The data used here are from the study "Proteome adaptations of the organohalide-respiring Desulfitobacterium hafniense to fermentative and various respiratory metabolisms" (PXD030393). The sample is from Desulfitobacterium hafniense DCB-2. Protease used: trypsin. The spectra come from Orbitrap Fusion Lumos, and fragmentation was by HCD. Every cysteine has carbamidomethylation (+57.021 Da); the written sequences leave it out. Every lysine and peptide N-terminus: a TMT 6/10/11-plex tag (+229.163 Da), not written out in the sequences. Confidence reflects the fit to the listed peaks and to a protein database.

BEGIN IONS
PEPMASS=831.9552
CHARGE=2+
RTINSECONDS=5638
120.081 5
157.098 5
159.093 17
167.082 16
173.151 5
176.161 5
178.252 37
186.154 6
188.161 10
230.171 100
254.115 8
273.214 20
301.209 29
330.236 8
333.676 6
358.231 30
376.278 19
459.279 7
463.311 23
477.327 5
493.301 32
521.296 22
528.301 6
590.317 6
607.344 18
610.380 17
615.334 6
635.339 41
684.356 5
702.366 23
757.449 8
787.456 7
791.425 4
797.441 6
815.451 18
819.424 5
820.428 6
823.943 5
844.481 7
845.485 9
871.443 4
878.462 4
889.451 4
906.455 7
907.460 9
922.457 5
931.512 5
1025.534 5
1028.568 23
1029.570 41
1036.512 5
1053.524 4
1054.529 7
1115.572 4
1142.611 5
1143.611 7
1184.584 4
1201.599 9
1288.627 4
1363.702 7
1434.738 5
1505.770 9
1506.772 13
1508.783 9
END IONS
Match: AGYNPSSFFSK (prob. 99%)
Precursor error: +8.4 ppm
Bonds covered: 10 of 10
Protein match: Phosphonate ABC transporter, periplasmic phosphonate-binding protein (Dhaf_1232, B8G174)
Precursor neutral mass: 1661.896 Da
Residues whose order the peaks leave open: none
Ion assignments: 376.28 y1, 463.31 y2, 610.38 y3, 757.45 y4, 844.48 y5, 931.51 y6, 1028.57 y7, 1142.61 y8, 301.21 b1, 358.23 b2, 521.30 b3, 635.34 b4, 819.42 b6, 906.46 b7, 1053.52 b8, 273.21 a1, 330.24 a2, 493.30 a3, 607.34 a4, 791.43 a6, 878.46 a7, 1025.53 a8, 120.08 F immonium, 230.17 intact tag, 907.46 b7 isotope